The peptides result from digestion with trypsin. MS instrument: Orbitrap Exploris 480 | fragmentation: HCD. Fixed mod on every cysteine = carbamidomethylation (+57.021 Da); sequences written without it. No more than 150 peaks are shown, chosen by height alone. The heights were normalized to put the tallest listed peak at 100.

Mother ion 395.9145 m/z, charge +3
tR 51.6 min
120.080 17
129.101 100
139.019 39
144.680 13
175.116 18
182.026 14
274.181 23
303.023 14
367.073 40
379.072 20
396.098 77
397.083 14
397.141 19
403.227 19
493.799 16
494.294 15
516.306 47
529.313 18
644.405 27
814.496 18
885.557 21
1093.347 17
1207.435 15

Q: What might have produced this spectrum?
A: KATAGLKLEVR
Confidence: 0.99

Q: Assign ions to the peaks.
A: 175.116 y1 | 274.181 y2 | 403.227 y3 | 493.799 y9++ | 516.306 y4 | 529.313 y10++ | 644.405 y5 | 814.496 y7 | 885.557 y8

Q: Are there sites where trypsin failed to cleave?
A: The enzyme failed to cut after K1 and K7, giving a count of 2.

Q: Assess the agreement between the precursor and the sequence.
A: A theoretical m/z of 395.9153 puts the error at -2.1 ppm.

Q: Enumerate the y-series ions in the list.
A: y1, y2, y3, y4, y5, y7, y8, y9 and y10.